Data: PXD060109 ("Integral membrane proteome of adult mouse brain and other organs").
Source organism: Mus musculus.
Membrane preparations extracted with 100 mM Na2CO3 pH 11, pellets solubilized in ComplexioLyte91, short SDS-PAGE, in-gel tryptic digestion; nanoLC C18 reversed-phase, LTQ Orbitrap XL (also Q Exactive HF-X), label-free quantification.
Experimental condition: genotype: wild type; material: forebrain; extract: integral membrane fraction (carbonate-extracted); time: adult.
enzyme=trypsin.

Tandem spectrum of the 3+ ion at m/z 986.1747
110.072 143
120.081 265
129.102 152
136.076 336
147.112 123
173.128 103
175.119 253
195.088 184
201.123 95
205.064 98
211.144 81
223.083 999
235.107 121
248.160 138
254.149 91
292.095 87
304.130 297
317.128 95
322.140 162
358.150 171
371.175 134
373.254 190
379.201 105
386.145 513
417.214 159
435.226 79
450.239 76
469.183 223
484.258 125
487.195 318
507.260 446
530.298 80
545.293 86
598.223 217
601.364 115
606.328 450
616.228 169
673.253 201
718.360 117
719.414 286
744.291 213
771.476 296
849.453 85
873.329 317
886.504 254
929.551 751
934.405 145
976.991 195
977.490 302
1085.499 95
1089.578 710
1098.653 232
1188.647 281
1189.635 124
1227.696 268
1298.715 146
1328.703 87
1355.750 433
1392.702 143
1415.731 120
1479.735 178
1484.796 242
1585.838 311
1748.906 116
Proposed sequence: YASILMGISNGVGTLSGM[Oxidation]VC[Carbamidomethyl]PIIVGAMTK
Posterior probability: 0.95
Lower-ranked matches: n/a
PTMs: oxidation on M18 and carbamidomethylation on C20; Molecular formula: C128H218N32O39S4; Error: +2.7 ppm; Matched intensity: 42%; Bonds covered: 16 of 28; Neutral mass: 2955.502 Da; Order not shown by the fragments: Y1-A2, L5-I8, S9-L15, G17-M18, P21-I22
Peaks accounted for: {"y1-H2O+": 129.10, "Imm-Y": 136.08, "y1+": 147.11, "b2+": 235.11, "y2+": 248.16, "SGM[Oxidation] internal": 292.10, "b3-H2O+": 304.13, "b3+": 322.14, "C[Carbamidomethyl]PI internal": 371.18, "y3+": 379.20, "b4-H2O+": 417.21, "b4+": 435.23, "y4+": 450.24, "C[Carbamidomethyl]PII internal": 484.26, "y5+": 507.26, "b5-H2O+": 530.30, "y10++": 545.29, "y6+": 606.33, "b7-H2O+": 718.36, "y7+": 719.41, "b8+": 849.45, "y9+": 929.55, "y10+": 1089.58, "y11+": 1188.65, "y13-CH4SO+": 1328.70, "y13+": 1392.70, "y14-CH4SO+": 1415.73, "y14+": 1479.74}